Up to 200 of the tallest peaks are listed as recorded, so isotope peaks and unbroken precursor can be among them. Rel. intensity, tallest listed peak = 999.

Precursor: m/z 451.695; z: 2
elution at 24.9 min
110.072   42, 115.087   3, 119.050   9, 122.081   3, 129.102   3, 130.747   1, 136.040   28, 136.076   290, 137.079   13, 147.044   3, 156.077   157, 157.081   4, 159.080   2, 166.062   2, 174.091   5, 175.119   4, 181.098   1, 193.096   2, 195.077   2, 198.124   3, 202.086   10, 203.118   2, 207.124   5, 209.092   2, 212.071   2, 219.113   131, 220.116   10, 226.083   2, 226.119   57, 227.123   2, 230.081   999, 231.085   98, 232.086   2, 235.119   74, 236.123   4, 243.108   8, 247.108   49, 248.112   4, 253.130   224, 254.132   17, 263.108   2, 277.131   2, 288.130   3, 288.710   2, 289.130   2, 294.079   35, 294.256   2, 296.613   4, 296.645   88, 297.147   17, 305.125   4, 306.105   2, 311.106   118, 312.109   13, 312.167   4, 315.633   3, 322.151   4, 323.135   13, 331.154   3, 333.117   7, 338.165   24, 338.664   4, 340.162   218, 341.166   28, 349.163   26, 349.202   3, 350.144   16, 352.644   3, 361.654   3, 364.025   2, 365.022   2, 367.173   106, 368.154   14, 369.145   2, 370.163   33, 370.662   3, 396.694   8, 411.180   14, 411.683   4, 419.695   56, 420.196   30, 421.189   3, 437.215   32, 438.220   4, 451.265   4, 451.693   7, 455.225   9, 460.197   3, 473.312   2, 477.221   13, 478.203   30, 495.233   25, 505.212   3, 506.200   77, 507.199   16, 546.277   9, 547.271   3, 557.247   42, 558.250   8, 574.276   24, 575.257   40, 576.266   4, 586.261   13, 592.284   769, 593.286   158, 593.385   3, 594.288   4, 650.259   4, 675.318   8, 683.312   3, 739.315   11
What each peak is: y1 156.077, y2 253.130, y3 367.173, y4 495.233, y5 592.284, y5++ 296.645, y6 739.315, y6++ 370.163, b2 311.106, b5 650.259, y2-H2O 235.119, y3-H2O 349.163, y3-NH3 350.144, y4-H2O 477.221, y4-NH3 478.203, y5-NH3 575.257, y5-NH3++ 288.130, y6-CH4SO 675.318, y6-CH4SO++ 338.165, y6-NH3++ 361.654, b2-CH4SO 247.108, b5-CH4SO 586.261, b6-CH4SO 683.312, prec-CH4SO++ 419.695, prec++ 451.693, internal PQ-CO 198.124, internal PQ 226.119, internal QN 243.108, internal PQN 340.162, internal PQNP 437.215, H immonium 110.072, Y immonium 136.076, Y immonium 13C 137.079, y1 13C 157.081, internal PQ 13C 227.123, y2-H2O 13C 236.123, b2-CH4SO 13C 248.112, y2 13C 254.132, y5++ 13C 297.147, b2 13C 312.109, y6-CH4SO++ 13C 338.664, internal PQN 13C 341.166, y6++ 13C 370.662, prec-CH4SO++ 13C 420.196, internal PQNP 13C 438.220, y5-NH3 13C 576.266, y5 13C 593.286, y5 13C2 594.288
Proposed sequence: YM[Oxidation]PQNPH [very high, 99%]
Mods: oxidation on M2
Formula: C39H55N11O12S
Matched intensity: 63%
Bond coverage: 6 of 6
Protein: Histone-binding protein RBBP7 (RBBP7, Q16576)
Protein positions: 131-137
Protein's organism: Homo sapiens
Precursor neutral mass: 901.375 Da
Stretches of unproven order: none

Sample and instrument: Material from Homo sapiens was analysed. Ions fragmented via HCD.